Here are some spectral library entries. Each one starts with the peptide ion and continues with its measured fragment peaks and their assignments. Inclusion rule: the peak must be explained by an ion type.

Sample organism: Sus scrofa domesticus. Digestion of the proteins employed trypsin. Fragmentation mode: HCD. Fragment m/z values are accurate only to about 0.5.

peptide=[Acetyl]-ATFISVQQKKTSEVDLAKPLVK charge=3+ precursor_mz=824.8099
129.14 38 y1-H2O
147.13 29 y1
187.16 17 a2
197.08 19 b2-H2O
215.17 38 b2
246.12 42 y2
344.12 64 b3-H2O
362.14 78 b3
363.02 25 b3 isotope
456.34 80 y4
457.33 27 y4 isotope
475.35 18 b4
544.25 19 b5-H2O
655.34 27 y6
768.54 23 y7
883.48 25 y8
982.57 15 y9
999.98 100 y18²⁺ or b18-H2O²⁺
1056.52 47 y19²⁺
1130.03 17 y20²⁺
Reliability: 99%